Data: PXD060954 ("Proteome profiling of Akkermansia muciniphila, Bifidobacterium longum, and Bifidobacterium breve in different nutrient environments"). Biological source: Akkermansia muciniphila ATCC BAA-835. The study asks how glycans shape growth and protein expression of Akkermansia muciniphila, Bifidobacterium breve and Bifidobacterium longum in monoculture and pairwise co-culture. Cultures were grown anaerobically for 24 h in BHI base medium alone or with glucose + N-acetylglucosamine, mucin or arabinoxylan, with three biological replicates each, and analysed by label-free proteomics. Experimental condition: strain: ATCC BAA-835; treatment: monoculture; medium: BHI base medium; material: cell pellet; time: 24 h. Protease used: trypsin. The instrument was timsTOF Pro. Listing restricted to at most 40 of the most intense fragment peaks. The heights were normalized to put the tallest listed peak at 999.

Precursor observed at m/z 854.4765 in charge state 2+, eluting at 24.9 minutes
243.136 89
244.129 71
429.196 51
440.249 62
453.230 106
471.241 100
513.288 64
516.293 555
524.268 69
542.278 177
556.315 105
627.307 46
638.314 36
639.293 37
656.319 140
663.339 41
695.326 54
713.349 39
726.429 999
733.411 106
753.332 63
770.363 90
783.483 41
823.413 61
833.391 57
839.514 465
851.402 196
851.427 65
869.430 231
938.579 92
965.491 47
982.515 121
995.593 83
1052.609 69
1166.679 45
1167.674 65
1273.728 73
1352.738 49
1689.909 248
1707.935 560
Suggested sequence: EILDANGGVLPLPMIR 0.99
PTMs: none
Formula: C76H130N20O22S
Calculated monoisotopic mass: 1706.9389 Da
Precursor error: -0.3 ppm
Explained intensity: 79%
Source protein: UTP--glucose-1-phosphate uridylyltransferase (Amuc_1741, B2UMK3)
Taxon: Akkermansia muciniphila
Precursor neutral mass: 1706.938 Da
Marked peaks:
ion	m/z
y_6+	726.429
p+	1707.935
y_4+	516.293
y_7+	839.514
b_9+	869.430
b_5+	542.278
b_6+	656.319
b_10+	982.515
b_4-H2O+	453.230
y_14++	733.411
b_4+	471.241
y_8+	938.579
b_8+	770.363
b_2+	243.136
y_9+	995.593
y_10+	1052.609
b_5-H2O+	524.268
b_9-H2O+	851.427
b_8-NH3+	753.332
b_7-H2O+	695.326
y_13+	1352.738
b_10-NH3+	965.491
y_11+	1166.679
b_7+	713.349
b_6-NH3+	639.293
b_6-H2O+	638.314